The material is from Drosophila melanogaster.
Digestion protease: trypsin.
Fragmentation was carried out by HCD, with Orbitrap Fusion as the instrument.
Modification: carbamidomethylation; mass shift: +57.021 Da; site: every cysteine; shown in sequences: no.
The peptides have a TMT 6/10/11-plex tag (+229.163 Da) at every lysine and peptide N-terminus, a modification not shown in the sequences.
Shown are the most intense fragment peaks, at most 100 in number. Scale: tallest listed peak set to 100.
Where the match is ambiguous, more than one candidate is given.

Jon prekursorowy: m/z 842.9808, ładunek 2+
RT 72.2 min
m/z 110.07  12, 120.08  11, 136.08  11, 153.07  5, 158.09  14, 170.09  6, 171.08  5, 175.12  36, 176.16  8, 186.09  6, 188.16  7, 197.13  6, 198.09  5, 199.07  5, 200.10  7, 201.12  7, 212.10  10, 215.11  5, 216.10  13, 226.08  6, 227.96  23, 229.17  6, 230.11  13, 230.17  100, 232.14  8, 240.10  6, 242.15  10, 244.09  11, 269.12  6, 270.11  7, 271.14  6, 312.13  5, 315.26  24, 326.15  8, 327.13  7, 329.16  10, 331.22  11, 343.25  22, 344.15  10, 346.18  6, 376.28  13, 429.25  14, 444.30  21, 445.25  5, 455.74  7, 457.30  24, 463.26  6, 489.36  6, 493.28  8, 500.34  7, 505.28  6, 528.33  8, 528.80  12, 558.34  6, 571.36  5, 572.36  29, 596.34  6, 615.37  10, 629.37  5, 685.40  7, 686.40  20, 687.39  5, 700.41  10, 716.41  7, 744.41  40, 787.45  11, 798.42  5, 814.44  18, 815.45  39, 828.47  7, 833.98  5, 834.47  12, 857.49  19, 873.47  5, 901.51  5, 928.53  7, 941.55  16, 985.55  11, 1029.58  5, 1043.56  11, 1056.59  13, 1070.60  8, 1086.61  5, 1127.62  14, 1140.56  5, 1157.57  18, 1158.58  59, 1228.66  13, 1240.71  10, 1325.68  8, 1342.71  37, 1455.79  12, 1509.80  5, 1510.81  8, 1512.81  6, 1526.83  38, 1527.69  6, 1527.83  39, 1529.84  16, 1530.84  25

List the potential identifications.
INASELQAALVNGR
Estimated probability: 0.99

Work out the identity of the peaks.
175.12 -> y1 +R, 232.14 -> y2 +G, 346.18 -> y3 +N, 445.25 -> y4 +V, 558.34 -> y5 +L, 629.37 -> y6 +A, 700.41 -> y7 +A, 828.47 -> y8 +Q, 941.55 -> y9 +L, 1070.60 -> y10 +E, 1228.66 -> y12 +AS, 1342.71 -> y13 +N, 343.25 -> b1 +I, 457.30 -> b2 +N, 528.33 -> b3 +A, 615.37 -> b4 +S, 744.41 -> b5 +E, 857.49 -> b6 +L, 985.55 -> b7 +Q, 1056.59 -> b8 +A, 1127.62 -> b9 +A, 1240.71 -> b10 +L, 158.09 -> y1-NH3, 215.11 -> y2-NH3, 329.16 -> y3-NH3, 1325.68 -> y13-NH3, 315.26 -> a1, 500.34 -> a3, 716.41 -> a5, 833.98 -> prec-H2O 2+, 834.47 -> prec-NH3 2+, 271.14 -> int QAA, 230.17 -> tag ion

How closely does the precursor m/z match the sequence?
Against the calculated m/z of 842.9808, the error is 0.0 ppm.